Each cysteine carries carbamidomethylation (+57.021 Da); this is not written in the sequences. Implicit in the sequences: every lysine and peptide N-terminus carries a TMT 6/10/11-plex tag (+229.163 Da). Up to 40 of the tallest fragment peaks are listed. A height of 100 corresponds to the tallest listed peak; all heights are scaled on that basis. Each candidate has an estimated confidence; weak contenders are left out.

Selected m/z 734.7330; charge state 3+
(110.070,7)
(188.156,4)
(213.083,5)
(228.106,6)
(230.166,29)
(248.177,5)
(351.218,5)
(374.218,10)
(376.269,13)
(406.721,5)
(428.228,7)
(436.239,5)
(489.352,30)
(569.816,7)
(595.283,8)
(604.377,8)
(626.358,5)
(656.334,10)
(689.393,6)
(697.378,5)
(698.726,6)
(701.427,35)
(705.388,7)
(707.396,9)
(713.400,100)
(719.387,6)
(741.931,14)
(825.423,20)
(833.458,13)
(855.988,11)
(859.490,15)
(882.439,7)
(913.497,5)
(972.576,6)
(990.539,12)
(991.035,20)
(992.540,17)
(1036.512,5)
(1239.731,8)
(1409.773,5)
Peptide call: M[+15.9949]DIDRSPGLLGTPDLK (prob. 99%)
Modified residues: oxidation on M1
Chemical formula: C90[13C]8H166N22[15N]2O30S
Calculated monoisotopic mass: 2201.2131 Da
Precursor mass error: -16.3 ppm
Intensity explained: 59%
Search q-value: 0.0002
Measured neutral mass: 2201.177 Da
Order not fixed by the main ion series: I3-D4, R5-S6, P7-L9, G11-T12
Peaks accounted for:
| m/z | ion |
|---|---|
| 376.269 | y1 |
| 489.352 | y2 |
| 604.377 | y3 |
| 701.427 | y4 |
| 351.218 | y4²⁺ |
| 859.490 | y6 |
| 972.576 | y7 |
| 1239.731 | y10 |
| 741.931 | y12²⁺ |
| 855.988 | y14²⁺ |
| 913.497 | y15²⁺ |
| 428.228 | b2-CH4SO |
| 656.334 | b4-CH4SO |
| 713.400 | parent-CH4SO³⁺ |
| 230.166 | tag ion |

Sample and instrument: The sample under study is from Mus musculus. Sample details: run type: fraction series; material: striatum; mixed conditions: vehicle + L-dopa and sitagliptin + L-dopa; fraction: fraction 03. Protease: trypsin. Precursors were fragmented using HCD; instrument: Orbitrap Exploris 240.